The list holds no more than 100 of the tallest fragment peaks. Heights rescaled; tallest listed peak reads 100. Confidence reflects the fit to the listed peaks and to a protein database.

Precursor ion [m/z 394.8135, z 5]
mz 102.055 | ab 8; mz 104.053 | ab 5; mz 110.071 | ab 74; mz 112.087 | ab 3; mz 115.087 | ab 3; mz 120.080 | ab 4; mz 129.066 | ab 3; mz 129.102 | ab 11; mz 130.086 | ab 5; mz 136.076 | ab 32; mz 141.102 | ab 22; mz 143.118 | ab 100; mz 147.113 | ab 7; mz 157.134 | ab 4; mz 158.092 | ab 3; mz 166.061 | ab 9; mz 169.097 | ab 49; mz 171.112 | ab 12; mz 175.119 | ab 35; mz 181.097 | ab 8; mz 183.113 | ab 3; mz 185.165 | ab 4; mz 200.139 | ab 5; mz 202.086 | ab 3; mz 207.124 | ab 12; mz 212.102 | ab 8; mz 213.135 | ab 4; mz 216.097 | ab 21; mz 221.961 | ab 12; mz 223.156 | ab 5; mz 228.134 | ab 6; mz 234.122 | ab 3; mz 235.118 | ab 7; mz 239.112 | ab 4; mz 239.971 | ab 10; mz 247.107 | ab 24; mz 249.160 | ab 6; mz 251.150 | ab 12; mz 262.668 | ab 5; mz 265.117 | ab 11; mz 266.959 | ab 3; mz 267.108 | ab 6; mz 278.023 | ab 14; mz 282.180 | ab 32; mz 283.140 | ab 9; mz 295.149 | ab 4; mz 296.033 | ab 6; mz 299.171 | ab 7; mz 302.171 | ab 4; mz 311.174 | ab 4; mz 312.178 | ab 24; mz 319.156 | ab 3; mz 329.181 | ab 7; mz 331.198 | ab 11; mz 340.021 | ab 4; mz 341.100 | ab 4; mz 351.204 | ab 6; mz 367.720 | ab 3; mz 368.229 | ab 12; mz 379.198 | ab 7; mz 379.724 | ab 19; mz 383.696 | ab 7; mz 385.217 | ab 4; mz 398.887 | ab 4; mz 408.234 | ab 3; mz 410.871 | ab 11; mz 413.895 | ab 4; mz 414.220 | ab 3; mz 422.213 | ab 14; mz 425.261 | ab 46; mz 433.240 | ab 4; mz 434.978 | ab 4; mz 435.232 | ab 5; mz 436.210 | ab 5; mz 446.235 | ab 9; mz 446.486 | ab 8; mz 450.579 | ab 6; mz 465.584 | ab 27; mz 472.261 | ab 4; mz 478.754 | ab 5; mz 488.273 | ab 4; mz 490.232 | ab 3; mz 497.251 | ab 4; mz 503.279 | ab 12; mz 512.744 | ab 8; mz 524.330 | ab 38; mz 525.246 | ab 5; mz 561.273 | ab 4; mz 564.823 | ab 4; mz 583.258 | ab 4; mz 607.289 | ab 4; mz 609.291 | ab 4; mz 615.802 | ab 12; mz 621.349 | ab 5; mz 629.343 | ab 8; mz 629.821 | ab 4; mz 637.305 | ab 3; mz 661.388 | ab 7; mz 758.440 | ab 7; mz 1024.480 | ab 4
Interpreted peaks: 102.06 (E immonium), 110.07 (H immonium), 112.09 (R-NH3 immonium), 136.08 (Y immonium), 143.12 (a2+), 158.09 (y1-NH3+), 171.11 (b2+), 175.12 (y1+), 207.12 (PH-CO internal), 212.10 (NP internal), 213.14 (y3++), 223.16 (LH-CO internal), 235.12 (PH internal), 239.11 (HE-CO internal), 251.15 (LH internal), 262.67 (y4++), 267.11 (HE internal), 283.14 (ANP internal), 295.15 (y2-NH3+), 312.18 (y2+), 331.20 (y5++), 379.72 (y6++), 408.23 (y3-NH3+), 425.26 (y3+), 465.58 (y11+++), 472.26 (y8++), 503.28 (y12+++), 524.33 (y4+), 564.82 (y9++), 629.34 (y10++), 661.39 (y5+), 758.44 (y6+)
Leading candidate: GLEYLHEK(+57.02)ANPHVIHR (0.85)
Modified residues: carbamidomethylation on K8; Chemical formula: C88H136N28O24; Error: +1.5 ppm; Intensity explained: 52%; Precursor neutral mass: 1969.031 Da; Residues whose order the peaks leave open: G1-L2, E3-Y4, A9-N10

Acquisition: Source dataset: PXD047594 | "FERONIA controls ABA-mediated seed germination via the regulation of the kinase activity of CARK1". Species: Arabidopsis thaliana. Sample details: material: immunoprecipitated protein; extract: immunoprecipitation, tryptic digest. Digestion: trypsin. Which instrument and fragmentation? Q Exactive HF and HCD.